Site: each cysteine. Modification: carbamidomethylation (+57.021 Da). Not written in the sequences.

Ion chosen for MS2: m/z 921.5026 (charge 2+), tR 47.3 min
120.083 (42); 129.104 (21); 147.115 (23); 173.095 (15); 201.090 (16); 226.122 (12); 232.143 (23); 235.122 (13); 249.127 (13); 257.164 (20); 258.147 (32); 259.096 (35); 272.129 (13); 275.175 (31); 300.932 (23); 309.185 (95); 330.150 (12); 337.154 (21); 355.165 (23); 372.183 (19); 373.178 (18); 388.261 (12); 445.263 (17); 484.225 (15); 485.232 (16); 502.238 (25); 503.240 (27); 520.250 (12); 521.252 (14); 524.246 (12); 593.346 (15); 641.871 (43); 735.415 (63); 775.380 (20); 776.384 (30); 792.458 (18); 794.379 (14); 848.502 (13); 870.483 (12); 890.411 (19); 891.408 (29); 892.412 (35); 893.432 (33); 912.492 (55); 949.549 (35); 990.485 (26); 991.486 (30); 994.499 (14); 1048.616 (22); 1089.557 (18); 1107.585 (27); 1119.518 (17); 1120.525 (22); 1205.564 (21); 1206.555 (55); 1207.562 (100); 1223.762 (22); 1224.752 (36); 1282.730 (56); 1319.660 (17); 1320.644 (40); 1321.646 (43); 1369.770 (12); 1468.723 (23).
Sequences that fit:
  EEITSPHVTLPYSIQK (secure)
Error: +18.2 ppm
Explained intensity: 34%
Protein: Catabolite control protein A (ccpA, A0A1D2KYW2)
Position in protein: 312-327
Precursor neutral mass: 1840.991 Da
Order not shown by the fragments: P11-S13
Annotated peaks: {"735.415": "y6", "1282.730": "y11", "912.492": "p-H2O^2", "641.871": "y11^2", "259.096": "b2", "949.549": "y8", "258.147": "y2-NH3", "275.175": "y2", "1107.585": "b10", "147.115": "y1", "1048.616": "y9", "129.104": "y1-H2O", "257.164": "y2-H2O", "372.183": "b3", "792.458": "y14^2", "593.346": "y10^2", "794.379": "b7", "994.499": "b9", "848.502": "y7", "1369.770": "y12", "388.261": "y3"}

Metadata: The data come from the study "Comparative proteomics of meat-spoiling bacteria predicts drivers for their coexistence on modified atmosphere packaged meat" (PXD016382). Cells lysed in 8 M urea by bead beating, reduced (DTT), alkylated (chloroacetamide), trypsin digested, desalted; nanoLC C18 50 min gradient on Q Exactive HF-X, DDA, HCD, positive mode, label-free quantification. Sample details: material: bacterial cells; medium: meat simulation medium; time: exponential growth phase. Protease for the digest: trypsin. The instrument in this experiment was Q Exactive HF-X; ions were fragmented by HCD.